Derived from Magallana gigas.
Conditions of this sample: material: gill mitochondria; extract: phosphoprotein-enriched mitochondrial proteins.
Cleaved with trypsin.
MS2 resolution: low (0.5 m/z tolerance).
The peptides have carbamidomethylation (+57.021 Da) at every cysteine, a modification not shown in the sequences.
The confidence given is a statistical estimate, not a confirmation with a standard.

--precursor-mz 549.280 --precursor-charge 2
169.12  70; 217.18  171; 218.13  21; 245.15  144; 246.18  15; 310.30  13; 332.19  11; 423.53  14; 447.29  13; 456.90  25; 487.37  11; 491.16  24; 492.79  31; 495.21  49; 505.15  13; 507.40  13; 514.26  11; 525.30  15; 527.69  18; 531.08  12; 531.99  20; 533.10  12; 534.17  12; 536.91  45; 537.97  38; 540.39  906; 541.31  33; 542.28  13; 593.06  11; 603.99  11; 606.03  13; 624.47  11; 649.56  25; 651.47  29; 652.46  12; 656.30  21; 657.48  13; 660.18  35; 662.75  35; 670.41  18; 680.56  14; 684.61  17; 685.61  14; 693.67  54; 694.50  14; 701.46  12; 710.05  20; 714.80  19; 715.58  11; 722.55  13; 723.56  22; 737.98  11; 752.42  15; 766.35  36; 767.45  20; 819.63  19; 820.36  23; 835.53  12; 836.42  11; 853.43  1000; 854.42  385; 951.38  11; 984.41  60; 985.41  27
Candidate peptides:
1) IMSDIDLYK, high
Bonds covered: 4 of 8 | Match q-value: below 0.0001 | Organism: Magallana gigas | Measured neutral mass: 1096.545 Da
Fragment matches:
mz,ion
217.18,a2
245.15,b2
492.79,y8²⁺
540.39,parent-H2O²⁺
651.47,y5
652.46,y5+i
766.35,y6
767.45,y6+i
853.43,y7
854.42,y7+i
984.41,y8
985.41,y8+i